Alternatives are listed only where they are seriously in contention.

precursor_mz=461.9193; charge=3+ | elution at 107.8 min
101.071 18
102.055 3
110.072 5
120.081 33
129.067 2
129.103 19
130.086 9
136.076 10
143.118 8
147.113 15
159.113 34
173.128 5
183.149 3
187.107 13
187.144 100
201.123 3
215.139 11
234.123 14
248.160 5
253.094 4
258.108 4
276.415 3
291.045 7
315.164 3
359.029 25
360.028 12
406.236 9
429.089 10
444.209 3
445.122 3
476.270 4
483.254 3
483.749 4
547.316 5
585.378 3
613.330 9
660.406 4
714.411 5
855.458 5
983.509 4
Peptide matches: {"TLSVQEIHDITK": "99%"}
Modified residues: none
Elemental formula: C60H102N16O21
Calculated mass: 1382.7405 Da
Explained intensity: 51%
Backbone bonds with an ion: 7 of 11
Neutral mass: 1382.736 Da
Residues the ladder does not order: T1-L2, S3-V4, E6-I7, D9-I10
Identified fragments:
* 147.113 = y1
* 248.160 = y2
* 476.270 = y4
* 613.330 = y5
* 855.458 = y7
* 983.509 = y8
* 215.139 = b2
* 129.103 = y1-H2O
* 130.086 = y1-NH3
* 483.254 = y8-H2O^2+
* 483.749 = y8-NH3^2+
* 187.144 = a2
* 315.164 = SVQ internal
* 444.209 = SVQE internal
* 101.071 = immonium Q
* 102.055 = immonium E
* 110.072 = immonium H

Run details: Recorded for this sample: organism: Thalassiosira pseudonana; strain: CCMP1335; material: whole cells; treatment: zinc added (no cobalt); time: log phase; medium: EDTA-buffered trace metal seawater medium. Peptides were produced with trypsin as the protease. Acquisition instrument: Q Exactive.